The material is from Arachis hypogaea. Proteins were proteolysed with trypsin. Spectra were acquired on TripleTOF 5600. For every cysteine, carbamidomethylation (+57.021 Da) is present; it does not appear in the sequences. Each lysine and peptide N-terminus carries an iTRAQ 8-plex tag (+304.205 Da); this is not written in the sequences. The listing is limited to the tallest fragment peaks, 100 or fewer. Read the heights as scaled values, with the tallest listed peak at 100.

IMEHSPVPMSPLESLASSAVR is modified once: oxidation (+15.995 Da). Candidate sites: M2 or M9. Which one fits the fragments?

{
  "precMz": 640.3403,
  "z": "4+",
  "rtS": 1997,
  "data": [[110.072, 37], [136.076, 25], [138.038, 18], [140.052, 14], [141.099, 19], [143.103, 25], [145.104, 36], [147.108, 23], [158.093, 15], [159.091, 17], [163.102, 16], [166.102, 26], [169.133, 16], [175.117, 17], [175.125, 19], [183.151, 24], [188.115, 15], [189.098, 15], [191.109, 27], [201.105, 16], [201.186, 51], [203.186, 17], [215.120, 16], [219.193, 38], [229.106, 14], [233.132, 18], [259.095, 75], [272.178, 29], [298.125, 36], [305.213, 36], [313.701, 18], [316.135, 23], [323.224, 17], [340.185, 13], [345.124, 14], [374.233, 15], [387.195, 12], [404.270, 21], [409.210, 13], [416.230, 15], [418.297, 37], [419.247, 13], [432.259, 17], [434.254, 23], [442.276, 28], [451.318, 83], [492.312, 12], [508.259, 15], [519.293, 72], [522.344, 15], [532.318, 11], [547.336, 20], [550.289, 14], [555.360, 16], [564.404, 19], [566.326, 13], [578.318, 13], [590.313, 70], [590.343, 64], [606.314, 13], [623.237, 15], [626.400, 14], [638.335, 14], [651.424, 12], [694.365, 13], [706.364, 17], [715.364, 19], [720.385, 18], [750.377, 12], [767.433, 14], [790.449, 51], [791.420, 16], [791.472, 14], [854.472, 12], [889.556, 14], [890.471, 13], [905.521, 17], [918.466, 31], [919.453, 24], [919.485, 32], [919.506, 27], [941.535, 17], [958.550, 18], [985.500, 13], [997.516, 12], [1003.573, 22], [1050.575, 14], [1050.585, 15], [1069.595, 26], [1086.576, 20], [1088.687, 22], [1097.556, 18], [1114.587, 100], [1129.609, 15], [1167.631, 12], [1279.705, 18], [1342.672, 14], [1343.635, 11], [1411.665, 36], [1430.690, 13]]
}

A modification at M2 accounts for b6^2 at 508.259, b5 at 918.466 and b7 at 1114.587, whereas one at M9 does not. Result: site M2, IM[Oxidation]EHSPVPMSPLESLASSAVR.

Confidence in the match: very strong, 99%
What each peak is: y1 at 175.117, y4 at 432.259, y5 at 519.293, y8 at 790.449, y9 at 919.485, y11 at 1129.609, y19^2 at 997.516, b1 at 418.297, b3 at 694.365, b5 at 918.466, b6^2 at 508.259, b7 at 1114.587, b8^2 at 606.314, b9 at 1342.672, b10^2 at 715.364, y1-NH3 at 158.093, b4-CH4SO at 767.433, b5-CH4SO at 854.472, b7-CH4SO at 1050.585, b10-H2O^2 at 706.364, b14-H2O^2 at 919.453, a5 at 890.471, internal-PMS-H2O at 298.125, internal-PMS at 316.135, internal-PLE at 340.185, imm(H) at 110.072, whole tag at 305.213